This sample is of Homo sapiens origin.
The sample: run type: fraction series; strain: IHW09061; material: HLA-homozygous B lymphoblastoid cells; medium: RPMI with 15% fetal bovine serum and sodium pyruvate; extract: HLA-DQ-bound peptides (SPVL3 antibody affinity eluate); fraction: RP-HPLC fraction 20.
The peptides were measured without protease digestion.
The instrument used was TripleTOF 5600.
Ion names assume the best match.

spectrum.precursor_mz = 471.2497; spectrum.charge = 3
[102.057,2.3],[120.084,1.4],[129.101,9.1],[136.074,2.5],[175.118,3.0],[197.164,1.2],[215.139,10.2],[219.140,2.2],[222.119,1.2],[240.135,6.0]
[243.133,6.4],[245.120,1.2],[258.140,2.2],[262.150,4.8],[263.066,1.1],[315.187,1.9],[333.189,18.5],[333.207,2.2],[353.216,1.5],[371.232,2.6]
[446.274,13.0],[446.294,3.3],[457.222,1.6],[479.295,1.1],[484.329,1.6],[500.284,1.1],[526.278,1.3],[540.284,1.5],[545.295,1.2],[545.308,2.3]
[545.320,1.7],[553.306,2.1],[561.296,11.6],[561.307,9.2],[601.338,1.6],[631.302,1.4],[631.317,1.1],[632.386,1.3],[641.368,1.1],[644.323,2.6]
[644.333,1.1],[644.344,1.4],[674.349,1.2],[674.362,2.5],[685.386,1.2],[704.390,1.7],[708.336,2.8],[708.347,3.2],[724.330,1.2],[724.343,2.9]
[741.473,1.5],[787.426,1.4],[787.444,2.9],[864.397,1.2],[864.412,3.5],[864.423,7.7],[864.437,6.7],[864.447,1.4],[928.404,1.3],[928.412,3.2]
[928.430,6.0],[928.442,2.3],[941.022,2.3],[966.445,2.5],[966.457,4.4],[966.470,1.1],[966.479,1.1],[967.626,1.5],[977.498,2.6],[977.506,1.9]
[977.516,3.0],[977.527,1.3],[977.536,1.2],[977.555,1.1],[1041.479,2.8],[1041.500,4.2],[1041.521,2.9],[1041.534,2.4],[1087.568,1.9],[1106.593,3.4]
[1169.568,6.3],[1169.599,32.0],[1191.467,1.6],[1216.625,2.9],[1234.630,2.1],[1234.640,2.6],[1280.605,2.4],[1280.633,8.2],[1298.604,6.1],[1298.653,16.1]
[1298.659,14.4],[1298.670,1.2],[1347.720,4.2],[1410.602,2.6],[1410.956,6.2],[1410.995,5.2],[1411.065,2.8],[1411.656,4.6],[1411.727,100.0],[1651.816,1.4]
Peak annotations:
- 175.118: y1 +R
- 262.150: y2 +S
- 333.189: y3 +A
- 446.274: y4 +L
- 561.296: y5 +D
- 708.336: y6 +M[Oxidation]
- 928.412: y8 +GY
- 1041.500: y9 +L
- 1169.599: y10 +K
- 1298.653: y11 +E
- 243.133: b2 +LE
- 371.232: b3 +K
- 704.390: b6 +LGY
- 966.457: b8 +M[Oxidation]D
- 540.284: b9++ +L
- 245.120: y2-NH3
- 644.333: y6-CH4SO
- 864.423: y8-CH4SO
- 977.506: y9-CH4SO
- 1234.640: y11-CH4SO
- 1280.633: y11-H2O
- 353.216: b3-H2O
- 787.426: b7-CH4SO
- 215.139: a2
- 1411.727: prec
- 102.057: E immonium
- 136.074: Y immonium
What it could be: {"LEKLGYM[Oxidation]DLASR": "almost certain, 99%"}
Molecular formula: C61H102N16O20S; Theoretical neutral mass: 1410.7177 Da; Precursor error: +6.8 ppm; Intensity explained: 57%; Bonds covered: 10 of 11; Source protein: Leucyl-cystinyl aminopeptidase (LNPEP, Q9UIQ6); Location: 779-790; Species: Homo sapiens; Observed mass: 1410.727 Da